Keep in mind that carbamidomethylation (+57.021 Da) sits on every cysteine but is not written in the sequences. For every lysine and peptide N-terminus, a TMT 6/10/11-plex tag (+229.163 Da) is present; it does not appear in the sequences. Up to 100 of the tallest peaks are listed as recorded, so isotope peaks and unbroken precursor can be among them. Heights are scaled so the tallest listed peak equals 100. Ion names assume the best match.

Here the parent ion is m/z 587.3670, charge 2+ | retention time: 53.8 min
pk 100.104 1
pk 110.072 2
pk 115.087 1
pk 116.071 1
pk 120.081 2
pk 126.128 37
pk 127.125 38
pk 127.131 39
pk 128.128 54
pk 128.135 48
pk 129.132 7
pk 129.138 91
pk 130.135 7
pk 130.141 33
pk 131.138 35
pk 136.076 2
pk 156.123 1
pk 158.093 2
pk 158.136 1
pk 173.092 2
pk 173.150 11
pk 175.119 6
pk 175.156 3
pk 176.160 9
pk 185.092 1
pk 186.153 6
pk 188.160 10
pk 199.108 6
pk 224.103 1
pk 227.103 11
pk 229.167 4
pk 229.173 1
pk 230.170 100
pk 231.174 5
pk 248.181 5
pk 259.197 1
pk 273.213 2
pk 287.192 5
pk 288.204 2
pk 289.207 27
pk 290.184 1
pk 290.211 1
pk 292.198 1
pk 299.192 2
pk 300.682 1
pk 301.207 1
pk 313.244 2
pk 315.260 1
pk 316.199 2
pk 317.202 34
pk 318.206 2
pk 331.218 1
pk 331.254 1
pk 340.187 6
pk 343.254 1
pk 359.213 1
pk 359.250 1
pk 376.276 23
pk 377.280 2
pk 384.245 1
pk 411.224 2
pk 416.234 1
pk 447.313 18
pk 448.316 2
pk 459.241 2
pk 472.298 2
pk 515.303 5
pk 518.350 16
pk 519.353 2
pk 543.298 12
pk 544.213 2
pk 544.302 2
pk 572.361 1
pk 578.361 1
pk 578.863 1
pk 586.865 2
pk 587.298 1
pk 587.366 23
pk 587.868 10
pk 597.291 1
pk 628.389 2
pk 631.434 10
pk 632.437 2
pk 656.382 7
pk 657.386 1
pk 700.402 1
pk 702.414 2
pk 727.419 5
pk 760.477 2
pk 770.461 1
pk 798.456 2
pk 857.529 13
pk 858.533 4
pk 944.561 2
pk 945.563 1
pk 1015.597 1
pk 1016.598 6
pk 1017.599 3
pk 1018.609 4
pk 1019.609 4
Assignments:
230.170 intact tag
129.138 reporter
128.128 reporter
128.135 reporter
127.131 reporter
127.125 reporter
126.128 reporter
131.138 reporter
317.202 b1
130.141 reporter
289.207 a1
587.366 precursor++
376.276 y1
447.313 y2
518.350 y3
857.529 y6
543.298 b3
227.103 PE internal
631.434 y4
587.868 precursor++ iso1
130.135 reporter
656.382 b4
129.132 reporter
340.187 PEL internal
199.108 PE-CO internal
231.174 intact tag iso1
727.419 b5
515.303 a3
858.533 y6 iso1
628.389 a4
798.456 b6
519.353 y3 iso1
318.206 b1 iso1
544.302 b3 iso1
448.316 y2 iso1
760.477 y5
377.280 y1 iso1
411.224 PELA internal
632.437 y4 iso1
290.211 a1 iso1
578.361 precursor-H2O++
770.461 a6
578.863 precursor-H2O++ iso1
359.250 y1-NH3
657.386 b4 iso1
Peptide call: SPELAAK
How sure: 95%
Chemical formula: C47[13C]8H94N10[15N]2O15
Monoisotopic mass: 1172.7171 Da
Bonds covered: 6 of 6

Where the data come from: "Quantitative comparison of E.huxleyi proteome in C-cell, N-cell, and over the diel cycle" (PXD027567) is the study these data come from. Sampled organism(s): Emiliania huxleyi. The proteins were cleaved with trypsin. Setup: Q Exactive HF, HCD.